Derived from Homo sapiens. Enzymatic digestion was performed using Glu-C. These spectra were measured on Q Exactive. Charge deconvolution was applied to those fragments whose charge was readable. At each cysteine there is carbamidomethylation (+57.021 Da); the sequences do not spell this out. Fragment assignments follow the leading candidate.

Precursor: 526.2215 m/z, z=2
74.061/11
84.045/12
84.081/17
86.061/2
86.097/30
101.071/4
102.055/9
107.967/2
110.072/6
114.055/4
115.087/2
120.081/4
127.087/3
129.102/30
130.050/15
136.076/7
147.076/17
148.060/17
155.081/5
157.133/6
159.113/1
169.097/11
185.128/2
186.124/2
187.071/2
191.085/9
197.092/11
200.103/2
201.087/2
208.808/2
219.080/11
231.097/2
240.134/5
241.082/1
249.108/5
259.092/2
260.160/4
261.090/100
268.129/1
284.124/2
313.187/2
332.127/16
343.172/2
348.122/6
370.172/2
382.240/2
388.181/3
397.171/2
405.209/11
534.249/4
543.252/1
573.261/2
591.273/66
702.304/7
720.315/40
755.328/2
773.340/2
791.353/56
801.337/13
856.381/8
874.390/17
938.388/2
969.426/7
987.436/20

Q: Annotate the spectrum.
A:
m/z 148.060: y(1) +E
m/z 249.108: y(2) +T
m/z 405.209: y(3) +R
m/z 534.249: y(4) +E
m/z 591.273: y(5) +G
m/z 720.315: y(6) +E
m/z 791.353: y(7) +A
m/z 938.388: y(8) +M[Oxidation]
m/z 114.055: b(1) +[Acetyl]-A
m/z 261.090: b(2) +M[Oxidation]
m/z 332.127: b(3) +A
m/z 130.050: y(1)-18
m/z 231.097: y(2)-18
m/z 388.181: y(3)-17
m/z 573.261: y(5)-18
m/z 702.304: y(6)-18
m/z 773.340: y(7)-18
m/z 874.390: y(8)-64
m/z 197.092: b(2)-64
m/z 268.129: b(3)-64
m/z 397.171: b(4)-64
m/z 86.061: a(1)
m/z 187.071: EG internal
m/z 191.085: M[Oxidation]A-28 internal
m/z 201.087: AE internal
m/z 219.080: M[Oxidation]A internal
m/z 343.172: GER internal
m/z 348.122: M[Oxidation]AE internal
m/z 74.061: immonium T
m/z 84.045: immonium E-18
m/z 102.055: immonium E

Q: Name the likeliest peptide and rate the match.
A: [Acetyl]-AM[Oxidation]AEGERTE
Chance of being right: 0.99